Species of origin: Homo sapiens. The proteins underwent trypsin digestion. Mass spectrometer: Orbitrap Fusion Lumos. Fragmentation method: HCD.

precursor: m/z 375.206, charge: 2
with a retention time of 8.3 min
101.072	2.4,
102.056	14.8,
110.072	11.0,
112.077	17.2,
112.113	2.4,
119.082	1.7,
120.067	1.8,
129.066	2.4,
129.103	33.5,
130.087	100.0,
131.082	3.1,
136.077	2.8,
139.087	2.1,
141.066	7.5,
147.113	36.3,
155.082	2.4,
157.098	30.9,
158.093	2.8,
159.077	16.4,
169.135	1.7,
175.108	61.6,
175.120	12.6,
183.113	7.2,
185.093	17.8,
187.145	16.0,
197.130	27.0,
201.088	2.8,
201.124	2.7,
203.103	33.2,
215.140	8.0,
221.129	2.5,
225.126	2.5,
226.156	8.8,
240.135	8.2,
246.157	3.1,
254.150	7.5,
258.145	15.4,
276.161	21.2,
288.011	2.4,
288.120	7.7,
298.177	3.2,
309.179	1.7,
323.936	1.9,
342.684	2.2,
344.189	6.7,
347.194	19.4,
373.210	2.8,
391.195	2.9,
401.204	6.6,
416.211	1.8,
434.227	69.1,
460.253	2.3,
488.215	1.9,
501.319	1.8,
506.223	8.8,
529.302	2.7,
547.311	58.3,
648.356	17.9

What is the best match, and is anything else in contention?
TTISAEK
Posterior probability: 99%
Other contenders: none in contention

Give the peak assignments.
147.113 is y1 | 347.194 is y3 | 434.227 is y4 | 547.311 is y5 | 648.356 is y6 | 203.103 is b2 | 129.103 is y1-H2O | 130.087 is y1-NH3 | 258.145 is y2-H2O | 529.302 is y5-H2O | 185.093 is b2-H2O | 298.177 is b3-H2O | 175.108 is a2 | 131.082 is int. SA-CO | 141.066 is int. SA-H2O | 159.077 is int. SA | 183.113 is int. IS-H2O | 187.145 is int. TI-CO | 197.130 is int. TI-H2O | 201.088 is int. AE | 201.124 is int. IS | 215.140 is int. TI | 288.120 is int. SAE | 373.210 is int. TISA | 401.204 is int. ISAE | 102.056 is immonium E